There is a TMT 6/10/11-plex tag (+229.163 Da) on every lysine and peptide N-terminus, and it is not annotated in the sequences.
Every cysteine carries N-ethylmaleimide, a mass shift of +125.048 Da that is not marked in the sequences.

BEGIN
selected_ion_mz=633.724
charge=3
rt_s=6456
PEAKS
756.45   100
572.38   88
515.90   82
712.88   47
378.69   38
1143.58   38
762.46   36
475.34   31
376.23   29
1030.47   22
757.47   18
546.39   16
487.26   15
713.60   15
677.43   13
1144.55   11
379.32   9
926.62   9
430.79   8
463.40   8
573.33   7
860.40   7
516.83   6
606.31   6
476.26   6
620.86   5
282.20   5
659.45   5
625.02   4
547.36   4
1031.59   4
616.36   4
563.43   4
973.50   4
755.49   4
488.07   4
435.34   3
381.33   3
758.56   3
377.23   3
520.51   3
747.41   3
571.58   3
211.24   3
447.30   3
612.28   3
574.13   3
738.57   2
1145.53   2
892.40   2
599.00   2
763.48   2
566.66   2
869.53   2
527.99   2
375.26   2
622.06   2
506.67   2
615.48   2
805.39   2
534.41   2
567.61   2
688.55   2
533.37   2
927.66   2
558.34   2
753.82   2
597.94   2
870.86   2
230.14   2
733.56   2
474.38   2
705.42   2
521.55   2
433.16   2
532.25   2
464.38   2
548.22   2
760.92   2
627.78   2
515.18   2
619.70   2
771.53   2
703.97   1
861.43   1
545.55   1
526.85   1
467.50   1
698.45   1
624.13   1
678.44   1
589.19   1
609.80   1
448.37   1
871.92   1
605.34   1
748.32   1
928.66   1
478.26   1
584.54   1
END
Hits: {"GNMGTGILGLPLAVK": "99%"}
Elemental formula: C80[13C]8H153N19[15N]2O22S
Theoretical neutral mass: 1898.1429 Da
Intensity explained: 78%
Bond coverage: 9 of 14
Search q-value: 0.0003
Species: Mus musculus
Precursor neutral mass: 1898.150 Da
Order not fixed by the main ion series: G1-G6
Fragment annotation: y5 (756.45), b10^2+ (572.38), b9^2+ (515.90), b13^2+ (712.88), y5^2+ (378.69), b10 (1143.58), b14^2+ (762.46), y2 (475.34), y1 (376.23), b9 (1030.47), y5 isotope (757.47), y3 (546.39), b8^2+ (487.26), b12^2+ (677.43), b10 isotope (1144.55), y7 (926.62), b7^2+ (430.79), b7 (860.40), y2 isotope (476.26), b11^2+ (620.86), y4 (659.45), y3 isotope (547.36), b9 isotope (1031.59), b8 (973.50), y6^2+ (435.34), y1 isotope (377.23), y8^2+ (520.51), b6 (747.41), y6 (869.53), y7 isotope (927.66), b7 isotope (861.43), b6 isotope (748.32)

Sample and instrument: Source species: Mus musculus. Proteins were cut into peptides with trypsin. MS instrument: LTQ Orbitrap Velos | fragmentation: CID. Expect fragment mass errors of up to 0.5 m/z.